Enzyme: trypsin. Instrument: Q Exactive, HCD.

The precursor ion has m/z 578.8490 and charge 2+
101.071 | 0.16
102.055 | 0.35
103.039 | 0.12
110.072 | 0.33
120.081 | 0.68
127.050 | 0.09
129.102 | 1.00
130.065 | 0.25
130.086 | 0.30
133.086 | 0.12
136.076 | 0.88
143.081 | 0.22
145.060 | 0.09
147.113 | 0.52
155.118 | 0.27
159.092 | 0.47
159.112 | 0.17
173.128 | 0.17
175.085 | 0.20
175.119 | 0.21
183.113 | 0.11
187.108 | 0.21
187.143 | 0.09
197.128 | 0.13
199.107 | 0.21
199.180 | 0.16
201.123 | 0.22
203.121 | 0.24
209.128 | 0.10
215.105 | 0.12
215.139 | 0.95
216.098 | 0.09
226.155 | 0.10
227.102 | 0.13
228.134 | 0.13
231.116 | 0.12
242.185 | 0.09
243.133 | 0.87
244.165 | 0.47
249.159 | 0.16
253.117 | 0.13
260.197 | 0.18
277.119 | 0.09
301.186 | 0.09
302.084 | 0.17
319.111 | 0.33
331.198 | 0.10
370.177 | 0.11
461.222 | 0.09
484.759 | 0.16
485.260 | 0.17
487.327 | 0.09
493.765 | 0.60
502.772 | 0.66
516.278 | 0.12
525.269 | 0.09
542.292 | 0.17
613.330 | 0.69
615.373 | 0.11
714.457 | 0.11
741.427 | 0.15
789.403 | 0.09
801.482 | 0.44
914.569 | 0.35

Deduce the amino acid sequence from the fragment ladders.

The 2+ precursor at m/z 578.8490 corresponds to a neutral mass of 1155.683 Da.

y ions: C-terminus first, starting mass water plus a proton (19.018):
y1 147.113: +128.095 = K
y2 260.197: +113.084 = L/I
y4 487.327: +227.130 = possibly A + R, or L/I + N, or Q + V
y5 615.373: +128.046 = Q
y6 714.457: +99.084 = V
y7 801.482: +87.025 = S
y8 914.569: +113.087 = L/I
Whole peptide (MH+) minus the last y ion: 242.12 = possibly E + L/I, or K + N

Reading, N- to C-terminus: {242.12}LSVQ{227.130}LK (unresolved stretches are given as masses). Any L could be I.

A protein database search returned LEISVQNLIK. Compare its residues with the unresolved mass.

Gap 242.12 -> LE (242.127)
Gap 227.130 -> NL (227.127)
Peptide mass: 1155.686 Da (calculated).

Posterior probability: 99%
Fragment matches:
| m/z | ion |
|---|---|
| 101.071 | immonium Q |
| 102.055 | immonium E |
| 129.102 | y1-H2O |
| 130.086 | y1-NH3 |
| 147.113 | y1 |
| 215.139 | a2 |
| 242.185 | y2-H2O |
| 243.133 | b2 |
| 260.197 | y2 |
| 487.327 | y4 |
| 615.373 | y5 |
| 714.457 | y6 |
| 801.482 | y7 |
| 914.569 | y8 |